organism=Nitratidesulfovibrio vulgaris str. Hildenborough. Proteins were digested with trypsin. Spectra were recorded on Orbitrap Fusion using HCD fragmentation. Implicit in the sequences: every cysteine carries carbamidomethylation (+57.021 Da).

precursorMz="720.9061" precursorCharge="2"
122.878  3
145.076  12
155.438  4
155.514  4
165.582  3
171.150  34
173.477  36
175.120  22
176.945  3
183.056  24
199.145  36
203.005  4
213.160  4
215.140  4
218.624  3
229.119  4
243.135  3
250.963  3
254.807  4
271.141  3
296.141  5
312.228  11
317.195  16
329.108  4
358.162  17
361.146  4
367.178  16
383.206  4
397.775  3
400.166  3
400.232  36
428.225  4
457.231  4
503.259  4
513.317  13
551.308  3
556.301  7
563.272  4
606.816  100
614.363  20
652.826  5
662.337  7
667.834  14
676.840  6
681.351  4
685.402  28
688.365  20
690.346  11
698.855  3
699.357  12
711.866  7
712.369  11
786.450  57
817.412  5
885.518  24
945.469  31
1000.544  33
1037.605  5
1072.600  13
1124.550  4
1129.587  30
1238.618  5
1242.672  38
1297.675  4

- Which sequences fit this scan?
  1. VVLEDVTATLPAGR (prob. 99%)

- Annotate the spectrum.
  a2 171.15, y1 175.12, b2 199.15, int(VL) 213.16, int(TL) 215.14, int(LE) 243.14, b3 312.23, int(LED) 358.16, y4-17 383.21, y4 400.23, int(VLED) 457.23, y5 513.32, b5 556.30, y6 614.36, y7 685.40, y8 786.45, y9 885.52, y10 1000.54, y11 1129.59, y12 1242.67